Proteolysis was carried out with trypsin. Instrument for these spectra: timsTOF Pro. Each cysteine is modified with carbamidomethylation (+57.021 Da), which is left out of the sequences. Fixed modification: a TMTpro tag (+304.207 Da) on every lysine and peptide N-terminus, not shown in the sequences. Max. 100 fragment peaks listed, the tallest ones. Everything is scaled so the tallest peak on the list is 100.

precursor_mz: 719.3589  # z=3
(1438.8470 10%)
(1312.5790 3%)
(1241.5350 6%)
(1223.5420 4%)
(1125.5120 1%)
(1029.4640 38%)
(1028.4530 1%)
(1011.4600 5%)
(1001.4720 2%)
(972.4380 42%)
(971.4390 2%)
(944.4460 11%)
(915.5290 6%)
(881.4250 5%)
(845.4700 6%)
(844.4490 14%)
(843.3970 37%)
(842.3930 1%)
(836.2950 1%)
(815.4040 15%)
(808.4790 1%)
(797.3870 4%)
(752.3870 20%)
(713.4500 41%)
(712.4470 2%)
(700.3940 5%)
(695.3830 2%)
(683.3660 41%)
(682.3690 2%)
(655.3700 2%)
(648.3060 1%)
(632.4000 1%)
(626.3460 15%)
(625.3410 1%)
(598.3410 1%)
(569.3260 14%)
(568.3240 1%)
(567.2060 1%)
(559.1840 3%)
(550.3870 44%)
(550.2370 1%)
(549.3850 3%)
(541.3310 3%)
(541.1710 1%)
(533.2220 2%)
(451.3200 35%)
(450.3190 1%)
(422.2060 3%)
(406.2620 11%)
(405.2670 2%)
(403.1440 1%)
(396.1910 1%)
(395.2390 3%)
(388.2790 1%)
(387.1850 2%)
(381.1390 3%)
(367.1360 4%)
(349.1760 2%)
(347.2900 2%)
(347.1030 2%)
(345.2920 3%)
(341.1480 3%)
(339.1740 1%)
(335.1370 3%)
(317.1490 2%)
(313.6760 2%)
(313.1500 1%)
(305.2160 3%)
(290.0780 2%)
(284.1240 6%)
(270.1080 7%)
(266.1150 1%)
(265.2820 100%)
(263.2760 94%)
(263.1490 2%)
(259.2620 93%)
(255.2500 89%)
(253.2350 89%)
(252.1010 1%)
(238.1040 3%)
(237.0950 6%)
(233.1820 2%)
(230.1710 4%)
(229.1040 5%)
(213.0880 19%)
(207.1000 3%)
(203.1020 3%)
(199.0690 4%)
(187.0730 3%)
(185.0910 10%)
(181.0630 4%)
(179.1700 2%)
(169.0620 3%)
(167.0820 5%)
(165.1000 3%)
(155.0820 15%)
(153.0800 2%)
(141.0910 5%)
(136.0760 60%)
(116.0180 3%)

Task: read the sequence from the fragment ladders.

Converting the precursor at m/z 719.3589 (3+) to neutral mass gives 2155.055 Da.

y-ion series, C-terminus onward, starting at 19.018 (water plus a proton):
y1 451.3200: +432.3022 = K(+304.21)
y2 550.3870: +99.0670 = V
y3 713.4500: +163.0630 = Y
y5 915.5290: +202.0790 = a gap consistent with A + M, or T + T
From the final y ion to the full peptide (MH+): 1240.53 = an unread stretch

From the N-terminus, the b series, with one proton (1.007) as its origin:
b1 406.2620: +405.2547 = T with the terminal +304.21
b2 569.3260: +163.0640 = Y
b3 626.3460: +57.0200 = G
b4 683.3660: +57.0200 = G
b5 843.3970: +160.0310 = C(+57.02)
b6 972.4380: +129.0410 = E
b7 1029.4640: +57.0260 = G
b9 1241.5350: +212.0710 = a gap consistent with D + P
b10 1312.5790: +71.0440 = A

Across the two ladders, b 1312.5790 to the complement of y 713.4500: 131.04 = M

From these steps alone: TYGGCEG<212.0710>AMYVK.

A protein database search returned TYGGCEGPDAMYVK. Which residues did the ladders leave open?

PD accounts for the 212.0710 gap (calc. 212.080).
Calculated mass 2155.058 Da; observed 2155.055 Da.

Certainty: near certain, 99%
Ion assignments: imm(Y) = 136.0760; internal-EGP-H2O = 266.1150; internal-GPD = 270.1080; internal-EGP = 284.1240; intact tag = 305.2160; internal-GPDA = 341.1480; internal-GCE = 347.1030; b1 = 406.2620; y1 = 451.3200; a2 = 541.3310; y2 = 550.3870; b2 = 569.3260; b3 = 626.3460; a4 = 655.3700; b4 = 683.3660; y3 = 713.4500; a5 = 815.4040; b5 = 843.3970; y5 = 915.5290; a6 = 944.4460; b6 = 972.4380; a7 = 1001.4720; b7-H2O = 1011.4600; b7 = 1029.4640; b9 = 1241.5350; b10 = 1312.5790